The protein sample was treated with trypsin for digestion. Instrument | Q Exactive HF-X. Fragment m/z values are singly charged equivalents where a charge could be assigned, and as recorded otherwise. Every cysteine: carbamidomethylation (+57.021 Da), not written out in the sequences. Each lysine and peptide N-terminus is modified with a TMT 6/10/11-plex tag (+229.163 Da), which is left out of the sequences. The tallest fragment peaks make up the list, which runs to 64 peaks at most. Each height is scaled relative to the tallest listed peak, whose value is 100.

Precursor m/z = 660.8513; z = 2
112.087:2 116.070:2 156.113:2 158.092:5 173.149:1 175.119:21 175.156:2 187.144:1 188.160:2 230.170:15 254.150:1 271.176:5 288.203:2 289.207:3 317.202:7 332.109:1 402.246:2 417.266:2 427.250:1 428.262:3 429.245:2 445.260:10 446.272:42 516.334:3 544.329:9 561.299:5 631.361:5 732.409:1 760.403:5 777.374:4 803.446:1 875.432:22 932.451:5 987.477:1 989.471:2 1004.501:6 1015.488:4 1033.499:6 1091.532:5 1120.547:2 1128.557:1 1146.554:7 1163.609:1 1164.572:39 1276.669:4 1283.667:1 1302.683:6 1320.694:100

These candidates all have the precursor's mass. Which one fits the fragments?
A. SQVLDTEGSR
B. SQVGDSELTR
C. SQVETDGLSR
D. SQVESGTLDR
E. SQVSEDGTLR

Candidate E, SQVSEDGTLR. How many b and y ions match? 6 for A, 7 for B, 6 for C, 8 for D and 14 for E.

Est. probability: 0.99
Interpreted peaks: 1320.694 precursor; 446.272 y4; 875.432 b6; 175.119 y1; 230.170 whole tag; 445.260 b2; 544.329 b3; 317.202 b1; 1033.499 b8; 1004.501 y9; 561.299 y5; 271.176 y2-NH3; 760.403 b5; 158.092 y1-NH3; 631.361 b4; 932.451 b7; 777.374 y7; 1015.488 b8-H2O; 516.334 a3; 289.207 a1; 428.262 y4-H2O; 417.266 a2; 288.203 y2; 112.087 Imm-R-NH3; 429.245 y4-NH3; 987.477 y9-NH3; 732.409 a5; 427.250 b2-H2O; 332.109 internal-SED